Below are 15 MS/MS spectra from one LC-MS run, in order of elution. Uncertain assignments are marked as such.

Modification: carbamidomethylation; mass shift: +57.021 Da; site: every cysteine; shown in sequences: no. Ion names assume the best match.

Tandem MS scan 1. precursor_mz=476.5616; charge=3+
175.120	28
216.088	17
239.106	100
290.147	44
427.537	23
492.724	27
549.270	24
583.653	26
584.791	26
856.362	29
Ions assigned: 175.120 = y1 +R | 290.147 = y2 +D | 856.362 = y7 | 492.724 = y8++ +K | 549.270 = y9++ +I | 584.791 = y10++ +A
Peptide candidates: {"MQAIKEQHGDDR": 0.99}
PTMs: none | Formula: C57H94N20O21S | Bond coverage: 6 of 11

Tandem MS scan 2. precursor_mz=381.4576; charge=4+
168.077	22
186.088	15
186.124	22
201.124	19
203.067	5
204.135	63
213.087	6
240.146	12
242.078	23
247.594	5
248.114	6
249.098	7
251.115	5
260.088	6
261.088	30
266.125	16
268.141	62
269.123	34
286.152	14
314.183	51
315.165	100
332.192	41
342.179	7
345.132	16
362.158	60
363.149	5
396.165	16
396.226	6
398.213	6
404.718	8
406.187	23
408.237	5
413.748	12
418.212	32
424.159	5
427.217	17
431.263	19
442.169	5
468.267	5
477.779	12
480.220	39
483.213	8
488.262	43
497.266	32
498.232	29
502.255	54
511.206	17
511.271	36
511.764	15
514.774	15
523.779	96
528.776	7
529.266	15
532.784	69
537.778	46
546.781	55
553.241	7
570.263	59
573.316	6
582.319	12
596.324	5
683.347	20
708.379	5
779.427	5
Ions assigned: 204.135 = y2 +GK | 332.192 = y3 +Q | 431.263 = y4 +V | 413.748 = y8++ | 477.779 = y9++ +Q | 286.152 = b2 +ER | 498.232 = b4 +PD | 427.217 = b7++ +AQR | 511.271 = b9++ +PA | 546.781 = b10++ +A | 596.324 = b11++ +V | 186.124 = y2-H2O | 314.183 = y3-H2O | 315.165 = y3-NH3 | 268.141 = b2-H2O | 269.123 = b2-NH3 | 480.220 = b4-H2O | 418.212 = b7-H2O++ | 502.255 = b9-H2O++ | 537.778 = b10-H2O++ | 186.088 = int. QG | 213.087 = int. PD
Peptide candidates: {"ERPDAQRPAAVQGK": 0.99}
PTMs: none | Formula: C63H107N23O21 | Bond coverage: 9 of 13

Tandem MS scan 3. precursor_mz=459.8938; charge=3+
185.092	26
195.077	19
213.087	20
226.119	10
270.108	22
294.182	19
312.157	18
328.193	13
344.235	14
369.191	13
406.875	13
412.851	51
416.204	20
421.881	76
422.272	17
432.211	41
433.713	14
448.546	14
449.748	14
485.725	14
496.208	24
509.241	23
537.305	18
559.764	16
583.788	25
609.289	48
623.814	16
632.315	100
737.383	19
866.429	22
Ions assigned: 294.182 = y2 +FK | 422.272 = y3 +K | 537.305 = y4 +D | 737.383 = y6 +AE | 369.191 = y6++ | 866.429 = y7 +E | 433.713 = y7++ | 583.788 = y10++ +GDK | 632.315 = y11++ +P | 421.881 = y11+++ | 195.077 = b2-NH3 | 270.108 = int. PGD
Peptide candidates: {"NPGDKEAEDKFK": 0.99}
PTMs: none | Formula: C59H92N16O22 | Bond coverage: 7 of 11

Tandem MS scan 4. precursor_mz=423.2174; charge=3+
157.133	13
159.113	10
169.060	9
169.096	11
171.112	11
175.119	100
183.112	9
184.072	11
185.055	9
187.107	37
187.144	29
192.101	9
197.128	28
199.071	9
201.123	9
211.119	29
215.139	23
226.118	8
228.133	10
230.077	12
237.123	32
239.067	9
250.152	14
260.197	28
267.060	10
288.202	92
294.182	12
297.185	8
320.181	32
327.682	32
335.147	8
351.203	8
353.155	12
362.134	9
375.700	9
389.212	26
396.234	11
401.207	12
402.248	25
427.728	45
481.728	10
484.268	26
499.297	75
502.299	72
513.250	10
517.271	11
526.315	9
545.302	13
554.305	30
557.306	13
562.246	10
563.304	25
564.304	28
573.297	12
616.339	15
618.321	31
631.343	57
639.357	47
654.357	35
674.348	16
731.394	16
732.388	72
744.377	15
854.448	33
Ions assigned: 175.119 = y1 +R | 389.212 = y3 +VD | 502.299 = y4 +L | 639.357 = y5 +H | 320.181 = y5++ | 854.448 = y7 +SQ | 427.728 = y7++ | 484.268 = y8++ +I | 230.077 = b2 +ND | 375.700 = y6-NH3++ | 335.147 = int. SQH-H2O | 353.155 = int. SQH
Peptide candidates: {"NDAISQHLVDR": 0.99}
PTMs: none | Formula: C52H86N18O19 | Bond coverage: 7 of 10

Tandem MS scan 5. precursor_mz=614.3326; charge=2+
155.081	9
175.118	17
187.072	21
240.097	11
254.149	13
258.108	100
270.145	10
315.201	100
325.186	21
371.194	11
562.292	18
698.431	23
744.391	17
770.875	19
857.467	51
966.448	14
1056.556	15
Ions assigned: 315.201 = y3 +PAK | 744.391 = y7 | 857.467 = y8 +I | 187.072 = b2 +AD | 258.108 = b3 +A | 371.194 = b4 +L | 240.097 = b3-H2O | 325.186 = int. QVP
Peptide candidates: {"ADALIDSQVPAK": 0.90}
PTMs: none | Formula: C53H90N14O19 | Bond coverage: 5 of 11

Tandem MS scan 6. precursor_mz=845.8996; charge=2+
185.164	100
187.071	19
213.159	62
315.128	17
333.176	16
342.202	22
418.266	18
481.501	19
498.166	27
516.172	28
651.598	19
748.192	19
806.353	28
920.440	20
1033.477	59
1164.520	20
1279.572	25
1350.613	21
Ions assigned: 333.176 = y3 +GEK | 806.353 = y7 | 1033.477 = y9 +NL | 1164.520 = y10 +M | 213.159 = b2 +IV | 342.202 = b3 +E | 185.164 = a2 | 187.071 = int. EG | 315.128 = int. EAN
Peptide candidates: {"IVEANMNLTDQEGEK": 0.90}
PTMs: none | Formula: C69H115N19O28S | Bond coverage: 6 of 14

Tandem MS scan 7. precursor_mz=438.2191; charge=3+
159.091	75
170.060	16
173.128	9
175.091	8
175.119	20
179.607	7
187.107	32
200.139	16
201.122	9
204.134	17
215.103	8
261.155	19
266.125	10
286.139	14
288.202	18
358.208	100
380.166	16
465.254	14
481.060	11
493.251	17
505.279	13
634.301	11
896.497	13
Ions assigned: 204.134 = y2 +GK | 261.155 = y3 +G | 358.208 = y4 +P | 179.607 = y4++ | 505.279 = y5 +F | 266.125 = b2 +HQ | 380.166 = b4 +GG | 493.251 = b5 +L | 187.107 = y2-NH3 | 465.254 = a5 | 159.091 = imm. W
Peptide candidates: {"HQGGLWEFPGGK": 0.99}
PTMs: none | Formula: C61H85N17O16 | Bond coverage: 7 of 11

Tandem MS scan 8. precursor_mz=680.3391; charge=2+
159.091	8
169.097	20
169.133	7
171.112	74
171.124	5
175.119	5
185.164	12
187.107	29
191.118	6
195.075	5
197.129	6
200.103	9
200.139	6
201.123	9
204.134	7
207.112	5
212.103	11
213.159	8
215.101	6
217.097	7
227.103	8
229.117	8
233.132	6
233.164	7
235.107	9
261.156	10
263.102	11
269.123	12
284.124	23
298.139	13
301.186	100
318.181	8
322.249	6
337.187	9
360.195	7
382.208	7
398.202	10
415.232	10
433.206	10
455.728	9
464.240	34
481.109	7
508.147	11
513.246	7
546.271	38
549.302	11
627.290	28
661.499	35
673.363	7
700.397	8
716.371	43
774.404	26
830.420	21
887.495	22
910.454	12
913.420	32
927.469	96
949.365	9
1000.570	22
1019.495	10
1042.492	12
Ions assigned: 204.134 = y2 +GK | 301.186 = y3 +P | 415.232 = y4 +N | 546.271 = y5 +M | 716.371 = y7 +GI | 830.420 = y8 +N | 927.469 = y9 +P | 464.240 = y9++ | 1042.492 = y10 +D | 171.112 = b2 +AV | 318.181 = b3 +F | 433.206 = b4 +D | 187.107 = y2-NH3 | 398.202 = y4-NH3 | 910.454 = y9-NH3 | 455.728 = y9-NH3++ | 513.246 = y10-NH3++ | 212.103 = int. PN | 235.107 = int. FD-CO | 263.102 = int. FD | 269.123 = int. PNG | 382.208 = int. PNGI | 627.290 = int. PNGIMN
Peptide candidates: {"AVFDPNGIMNPGK": 0.99}
PTMs: none | Formula: C60H94N16O18S | Bond coverage: 9 of 12

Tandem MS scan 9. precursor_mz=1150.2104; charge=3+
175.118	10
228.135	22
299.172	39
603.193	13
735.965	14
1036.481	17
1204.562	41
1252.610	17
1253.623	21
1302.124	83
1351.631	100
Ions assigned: 175.118 = y1 +R | 1036.481 = y9 | 1351.631 = y12 +PFA | 1302.124 = y23++ | 228.135 = b2 +LN | 299.172 = b3 +A
Peptide candidates: {"LNAASEM[Oxidation]IPVTWAEFGNLHPFAPAEQSEGYR": 0.60, "another sequence or form": 0.40}

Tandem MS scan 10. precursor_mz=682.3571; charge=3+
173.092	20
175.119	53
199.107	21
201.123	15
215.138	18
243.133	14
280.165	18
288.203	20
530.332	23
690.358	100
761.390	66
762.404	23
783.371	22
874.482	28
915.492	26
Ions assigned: 175.119 = y1 +R | 288.203 = y2 +I | 530.332 = y4 +EL | 690.358 = y5 +C | 761.390 = y6 +A | 874.482 = y7 +L | 173.092 = b2 +TA | 199.107 = int. PT | 201.123 = int. SL | 215.138 = int. TL | 243.133 = int. LE
Peptide candidates: {"TASSPSLSPTLELACELIR": 0.90}
PTMs: only the fixed ones | Formula: C87H149N23O31S | Bond coverage: 7 of 18

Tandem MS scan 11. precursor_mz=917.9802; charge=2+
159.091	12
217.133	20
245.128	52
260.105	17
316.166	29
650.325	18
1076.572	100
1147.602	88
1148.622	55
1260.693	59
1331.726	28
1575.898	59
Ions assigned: 1076.572 = y10 | 1147.602 = y11 +A | 1260.693 = y12 +I | 1331.726 = y13 +A | 260.105 = b2 +MQ | 217.133 = int. PF-CO | 245.128 = int. PF | 316.166 = int. PFA
Peptide candidates: {"MQPFAIAPSILSADFAR": 0.90}
PTMs: none | Formula: C84H131N21O23S | Bond coverage: 5 of 16

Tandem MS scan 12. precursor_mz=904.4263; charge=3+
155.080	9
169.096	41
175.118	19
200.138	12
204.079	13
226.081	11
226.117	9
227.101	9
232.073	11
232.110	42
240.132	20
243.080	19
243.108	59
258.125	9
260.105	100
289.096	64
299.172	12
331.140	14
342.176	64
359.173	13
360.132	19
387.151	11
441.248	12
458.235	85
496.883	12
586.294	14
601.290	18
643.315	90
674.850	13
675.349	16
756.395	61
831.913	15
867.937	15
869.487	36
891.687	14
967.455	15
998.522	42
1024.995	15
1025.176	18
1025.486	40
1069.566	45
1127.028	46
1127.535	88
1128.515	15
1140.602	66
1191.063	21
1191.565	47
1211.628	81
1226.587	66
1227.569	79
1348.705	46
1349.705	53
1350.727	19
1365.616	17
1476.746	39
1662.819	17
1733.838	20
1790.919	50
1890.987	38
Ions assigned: 175.118 = y1 +R | 458.235 = y4 +PGE | 586.294 = y6 +GA | 643.315 = y7 +G | 756.395 = y8 +L | 869.487 = y9 +L | 998.522 = y10 +E | 1069.566 = y11 +A | 1140.602 = y12 +A | 1211.628 = y13 +A | 1348.705 = y14 +H | 674.850 = y14++ | 1476.746 = y15 +Q | 1662.819 = y16 +W | 831.913 = y16++ | 1733.838 = y17 +A | 1024.995 = y20++ +DEA | 1127.028 = y22++ +GF | 1191.063 = y24++ +GA | 1226.587 = y25++ +A | 260.105 = b2 +VC | 331.140 = b3 +A | 1127.535 = b23++ | 232.110 = a2 | 155.080 = int. PG | 169.096 = int. AP | 204.079 = int. CA-CO | 226.117 = int. GAP | 232.073 = int. CA | 289.096 = int. CAG | 299.172 = int. LGGA | 360.132 = int. CAGA | 387.151 = int. DEAA | 675.349 = y14++ 13C | 1191.565 = y24++ 13C | 1349.705 = y14 13C
Peptide candidates: {"VCAGAGFDEAAWQHAAAELLGGAPGER": 0.99}
PTMs: only the fixed ones | Formula: C117H175N35O38S | Bond coverage: 18 of 26

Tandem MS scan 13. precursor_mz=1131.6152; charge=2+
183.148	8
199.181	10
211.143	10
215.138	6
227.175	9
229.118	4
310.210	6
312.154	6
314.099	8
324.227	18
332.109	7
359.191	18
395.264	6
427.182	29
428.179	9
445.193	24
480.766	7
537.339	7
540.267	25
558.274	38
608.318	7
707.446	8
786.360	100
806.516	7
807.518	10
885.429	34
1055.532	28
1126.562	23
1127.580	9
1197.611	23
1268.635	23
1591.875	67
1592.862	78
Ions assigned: 359.191 = y3 +PDK | 786.360 = y7 | 885.429 = y8 +V | 1055.532 = y10 +GI | 1126.562 = y11 +A | 1197.611 = y12 +A | 1268.635 = y13 +A | 1591.875 = y16 +PLL | 227.175 = b2 +IL | 558.274 = b5 +DDT | 540.267 = b5-H2O | 199.181 = a2 | 183.148 = int. LP-CO | 211.143 = int. LP | 215.138 = int. TL | 229.118 = int. LD | 310.210 = int. IVP | 314.099 = int. DDT-H2O | 324.227 = int. LPL | 332.109 = int. DDT | 395.264 = int. PLLA | 428.179 = int. PSEN | 445.193 = int. LDDT | 537.339 = int. PLLAAA
Peptide candidates: {"ILDDTLPLLAAAGIVPSENPDK": 0.90}
PTMs: none | Formula: C101H168N24O34 | Bond coverage: 10 of 21

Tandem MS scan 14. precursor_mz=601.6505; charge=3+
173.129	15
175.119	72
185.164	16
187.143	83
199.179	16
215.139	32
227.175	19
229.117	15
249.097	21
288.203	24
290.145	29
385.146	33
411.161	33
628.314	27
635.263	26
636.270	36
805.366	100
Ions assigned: 175.119 = y1 +R | 290.145 = y2 +D | 635.263 = y5 +TED | 805.366 = y7 +GL | 215.139 = b2 +TL | 187.143 = a2 | 199.179 = int. IL-CO | 227.175 = int. IL | 229.117 = int. LD
Peptide candidates: {"TLDTLVEILGLTEDDR": 0.90}
PTMs: none | Formula: C77H131N19O30 | Bond coverage: 5 of 15

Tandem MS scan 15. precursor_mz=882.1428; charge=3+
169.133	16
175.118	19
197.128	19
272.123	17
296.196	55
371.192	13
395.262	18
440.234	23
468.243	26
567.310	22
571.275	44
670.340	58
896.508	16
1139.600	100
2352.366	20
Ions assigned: 175.118 = y1 +R | 440.234 = y4 +GAH | 571.275 = y5 +M | 670.340 = y6 +V | 896.508 = y8 +LL | 1139.600 = y11 +GAD | 272.123 = b3 +VGD | 468.243 = b5 +PV | 567.310 = b6 +V | 169.133 = int. PV-CO | 197.128 = int. PV | 296.196 = int. PVV | 371.192 = int. AVAE | 395.262 = int. PVVV
Peptide candidates: {"VGDPVVVINAVAEEIGADLLVMGAHR": 0.45, "VGDPVVVINAVAEELGADLLVMGAHR": 0.45}
The I/L forms fit the peaks equally well.

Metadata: Taxonomy: Pseudomonas aeruginosa PAO1. Sample conditions: material: cells; medium: M9 minimal medium; time: 16 h (mid-log phase). Proteolysis: trypsin. What were the spectra measured on? Q Exactive.